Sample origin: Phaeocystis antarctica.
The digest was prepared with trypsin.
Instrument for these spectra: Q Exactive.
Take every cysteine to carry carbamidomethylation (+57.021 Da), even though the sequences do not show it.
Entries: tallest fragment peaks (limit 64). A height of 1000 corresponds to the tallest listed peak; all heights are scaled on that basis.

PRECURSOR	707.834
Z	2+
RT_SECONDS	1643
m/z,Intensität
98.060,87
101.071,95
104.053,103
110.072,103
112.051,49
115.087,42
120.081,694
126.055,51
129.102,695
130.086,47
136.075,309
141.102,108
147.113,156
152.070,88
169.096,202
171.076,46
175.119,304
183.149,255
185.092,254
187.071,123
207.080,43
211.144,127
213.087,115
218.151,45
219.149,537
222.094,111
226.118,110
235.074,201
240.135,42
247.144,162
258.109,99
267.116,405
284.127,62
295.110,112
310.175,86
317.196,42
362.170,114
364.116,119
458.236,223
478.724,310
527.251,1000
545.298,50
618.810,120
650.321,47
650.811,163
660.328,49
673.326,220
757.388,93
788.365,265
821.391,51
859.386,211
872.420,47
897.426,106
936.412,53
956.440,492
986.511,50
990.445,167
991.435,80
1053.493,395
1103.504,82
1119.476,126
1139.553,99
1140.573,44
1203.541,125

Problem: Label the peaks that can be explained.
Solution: 175.119 -> y1 +R; 458.236 -> y4 +PGE; 673.326 -> y6 +SQ; 859.386 -> y8 +AD; 956.440 -> y9 +P; 478.724 -> y9 2+; 1053.493 -> y10 +P; 527.251 -> y10 2+; 247.144 -> b2 +FV; 362.170 -> b3 +D; 219.149 -> a2; 141.102 -> int PA-CO; 169.096 -> int PA; 185.092 -> int DP-CO; 187.071 -> int AD; 213.087 -> int DP; 226.118 -> int QP; 101.071 -> immonium Q; 120.081 -> immonium F

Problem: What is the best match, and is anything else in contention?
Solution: FVDPPADSQPGER (confidence 0.99)